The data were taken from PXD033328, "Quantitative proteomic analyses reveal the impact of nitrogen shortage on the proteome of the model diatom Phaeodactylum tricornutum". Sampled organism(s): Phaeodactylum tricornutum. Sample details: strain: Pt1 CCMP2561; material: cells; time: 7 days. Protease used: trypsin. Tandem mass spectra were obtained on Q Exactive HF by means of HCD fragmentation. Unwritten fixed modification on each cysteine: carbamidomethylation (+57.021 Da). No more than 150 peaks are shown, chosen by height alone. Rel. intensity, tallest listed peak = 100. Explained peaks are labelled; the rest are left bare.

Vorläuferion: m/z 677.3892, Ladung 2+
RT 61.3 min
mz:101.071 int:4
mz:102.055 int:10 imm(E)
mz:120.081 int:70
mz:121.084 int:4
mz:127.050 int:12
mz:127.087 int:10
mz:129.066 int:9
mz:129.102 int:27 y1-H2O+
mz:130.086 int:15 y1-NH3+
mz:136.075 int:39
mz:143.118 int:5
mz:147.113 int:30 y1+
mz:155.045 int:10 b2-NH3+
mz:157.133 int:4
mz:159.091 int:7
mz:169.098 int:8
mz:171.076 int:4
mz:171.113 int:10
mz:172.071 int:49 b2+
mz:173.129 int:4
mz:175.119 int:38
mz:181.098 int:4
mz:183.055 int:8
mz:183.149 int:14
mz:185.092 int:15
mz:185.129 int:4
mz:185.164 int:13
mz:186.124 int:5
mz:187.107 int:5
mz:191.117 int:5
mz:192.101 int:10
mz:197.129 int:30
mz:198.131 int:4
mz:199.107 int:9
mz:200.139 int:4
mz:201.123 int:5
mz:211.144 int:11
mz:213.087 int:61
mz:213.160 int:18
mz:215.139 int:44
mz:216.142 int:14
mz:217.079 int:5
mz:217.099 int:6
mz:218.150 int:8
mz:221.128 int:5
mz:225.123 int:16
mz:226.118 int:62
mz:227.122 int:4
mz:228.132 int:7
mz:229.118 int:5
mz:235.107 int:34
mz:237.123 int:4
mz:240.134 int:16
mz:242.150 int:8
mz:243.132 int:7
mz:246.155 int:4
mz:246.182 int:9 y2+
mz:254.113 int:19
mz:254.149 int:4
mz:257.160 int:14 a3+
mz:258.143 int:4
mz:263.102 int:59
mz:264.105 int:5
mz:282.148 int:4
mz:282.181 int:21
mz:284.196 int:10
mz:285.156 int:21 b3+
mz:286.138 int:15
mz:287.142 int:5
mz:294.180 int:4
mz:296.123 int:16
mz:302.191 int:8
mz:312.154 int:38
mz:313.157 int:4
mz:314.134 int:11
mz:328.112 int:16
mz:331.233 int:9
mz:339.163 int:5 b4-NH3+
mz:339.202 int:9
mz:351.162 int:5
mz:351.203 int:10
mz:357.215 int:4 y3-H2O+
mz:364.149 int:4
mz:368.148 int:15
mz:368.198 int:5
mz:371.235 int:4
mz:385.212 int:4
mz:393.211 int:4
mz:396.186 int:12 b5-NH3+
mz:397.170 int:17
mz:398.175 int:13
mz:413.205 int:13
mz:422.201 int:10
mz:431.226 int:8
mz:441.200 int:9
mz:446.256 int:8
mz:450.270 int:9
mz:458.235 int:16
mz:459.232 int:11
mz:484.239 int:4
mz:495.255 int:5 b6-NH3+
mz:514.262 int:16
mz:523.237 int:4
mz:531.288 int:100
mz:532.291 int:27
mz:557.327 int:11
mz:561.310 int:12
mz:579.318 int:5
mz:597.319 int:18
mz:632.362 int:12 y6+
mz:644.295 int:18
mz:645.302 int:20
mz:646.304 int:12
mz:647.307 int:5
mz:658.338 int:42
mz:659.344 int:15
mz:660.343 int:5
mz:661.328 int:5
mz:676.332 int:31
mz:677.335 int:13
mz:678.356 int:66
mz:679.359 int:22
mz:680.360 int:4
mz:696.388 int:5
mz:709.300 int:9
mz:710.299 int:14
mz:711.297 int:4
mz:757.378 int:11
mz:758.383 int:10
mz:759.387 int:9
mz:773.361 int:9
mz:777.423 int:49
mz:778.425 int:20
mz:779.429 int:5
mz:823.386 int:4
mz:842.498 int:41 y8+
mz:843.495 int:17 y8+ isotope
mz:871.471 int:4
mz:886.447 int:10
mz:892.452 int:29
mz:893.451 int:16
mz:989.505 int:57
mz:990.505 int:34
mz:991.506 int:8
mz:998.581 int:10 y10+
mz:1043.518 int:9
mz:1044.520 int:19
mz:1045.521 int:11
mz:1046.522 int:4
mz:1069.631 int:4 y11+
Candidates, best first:
1) GNIAGVPIASVEVK - probable
Mods: none
Molecular formula: C60H104N16O19
Cleavages seen: 7 of 13